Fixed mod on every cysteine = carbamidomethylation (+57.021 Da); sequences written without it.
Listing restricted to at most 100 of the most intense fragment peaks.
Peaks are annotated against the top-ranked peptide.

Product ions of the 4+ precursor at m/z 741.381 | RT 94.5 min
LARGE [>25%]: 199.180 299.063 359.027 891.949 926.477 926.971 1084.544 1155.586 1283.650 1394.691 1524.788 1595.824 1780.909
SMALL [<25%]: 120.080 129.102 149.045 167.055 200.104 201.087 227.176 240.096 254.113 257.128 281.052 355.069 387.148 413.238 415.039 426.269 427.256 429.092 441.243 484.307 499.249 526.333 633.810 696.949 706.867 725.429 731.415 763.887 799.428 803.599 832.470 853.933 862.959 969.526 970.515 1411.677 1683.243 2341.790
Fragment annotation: 199.180 [a(2)] | 200.104 [internal-QA] | 201.087 [internal-Q[Deamidated]A] | 227.176 [b(2)] | 387.148 [internal-AAED] | 413.238 [internal-LQ[Deamidated]AV] | 427.256 [b(4)] | 441.243 [internal-QALQ] | 526.333 [b(5)] | 633.810 [y(11)-NH3++] | 725.429 [b(7)] | 731.415 [y(6)] | 832.470 [y(7)] | 853.933 [y(15)-NH3++] | 926.477 [y(17)++] | 926.971 [y(17)++ isotope] | 969.526 [y(8)] | 1084.544 [y(9)] | 1155.586 [y(10)] | 1283.650 [y(11)] | 1394.691 [b(27)++] | 1524.788 [y(13)] | 1595.824 [y(14)] | 1780.909 [y(16)]
Proposed sequence: ILQ[Deamidated]AVQAAEDAAGQALQQADHTWATVVR
Assignment confidence: 0.75
Not ruled out: ILQAVQ[Deamidated]AAEDAAGQALQQADHTWATVVR [0.20]
These differ only in where the modification sits.
Protein: Laminin subunit alpha-5 (LAMA5, O15230)
Position in protein: 2528-2555
Taxon: Homo sapiens

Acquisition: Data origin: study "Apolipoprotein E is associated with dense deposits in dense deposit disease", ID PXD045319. Species: Homo sapiens. Sample details: material: laser-microdissected glomeruli (FFPE kidney biopsy). Digestion protease: trypsin.